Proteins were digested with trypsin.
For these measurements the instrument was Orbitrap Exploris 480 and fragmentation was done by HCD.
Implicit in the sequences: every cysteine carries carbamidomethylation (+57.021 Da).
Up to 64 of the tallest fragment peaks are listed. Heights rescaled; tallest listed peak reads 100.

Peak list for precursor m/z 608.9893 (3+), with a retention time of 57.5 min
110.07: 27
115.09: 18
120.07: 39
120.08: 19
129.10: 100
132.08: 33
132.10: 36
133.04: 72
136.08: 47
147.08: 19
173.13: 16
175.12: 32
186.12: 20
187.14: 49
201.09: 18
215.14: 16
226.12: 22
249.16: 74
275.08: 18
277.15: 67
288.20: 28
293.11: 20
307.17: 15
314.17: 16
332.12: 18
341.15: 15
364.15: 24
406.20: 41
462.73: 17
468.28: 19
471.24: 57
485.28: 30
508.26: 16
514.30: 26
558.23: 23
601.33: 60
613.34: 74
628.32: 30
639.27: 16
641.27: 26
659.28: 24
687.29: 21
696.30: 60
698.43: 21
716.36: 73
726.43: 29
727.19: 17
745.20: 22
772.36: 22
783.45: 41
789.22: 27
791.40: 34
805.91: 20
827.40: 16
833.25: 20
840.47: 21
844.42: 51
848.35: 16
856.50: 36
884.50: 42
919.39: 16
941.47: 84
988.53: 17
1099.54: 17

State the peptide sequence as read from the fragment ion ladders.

The precursor sits at m/z 608.9893 with charge 3+, so the neutral mass is 1823.946 Da.

y ladder from the C-terminus, baseline water + proton = 19.018:
y1 175.12: +156.10 = R
y2 288.20: +113.08 = L/I
y4 514.30: +226.10 = a gap that fits E + P (order open)
y5 601.33: +87.03 = S
y6 716.36: +115.03 = D
y7 844.42: +128.06 = Q
y8 941.47: +97.05 = P
y10 1099.54: +158.07 = a gap that fits A + S, or G + T (order open)
The gap from the last y ion to the whole peptide (MH+) is 725.41, which corresponds to a stretch that the mass alone does not identify

Starting from a proton (1.007), the b series reads from the N-terminus:
b? 485.28: +484.27 = a stretch that the mass alone does not identify
b? 613.34: +128.06 = Q
b? 726.43: +113.09 = L/I
b? 783.45: +57.02 = G
b? 884.50: +101.05 = T

From these steps alone: {484.27}QLGTPQDS{226.10}LR. L = Leu or Ile.

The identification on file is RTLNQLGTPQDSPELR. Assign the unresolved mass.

The gap of 484.27 is RTLN, calculated 484.276.
The gap of 226.10 is PE, calculated 226.095.
The whole peptide comes to 1823.949 Da, against 1823.946 measured.

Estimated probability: 99%
Peaks accounted for:
175.12 y_1 +R
288.20 y_2 +L
514.30 y_4 +PE
601.33 y_5 +S
716.36 y_6 +D
844.42 y_7 +Q
941.47 y_8 +P
471.24 y_8^2+
1099.54 y_10 +GT
186.12 b_3^2+ +RTL
485.28 b_4 +N
613.34 b_5 +Q
307.17 b_5^2+
726.43 b_6 +L
783.45 b_7 +G
884.50 b_8 +T
462.73 y_8-NH3^2+
698.43 a_6
856.50 a_8
341.15 internal PQD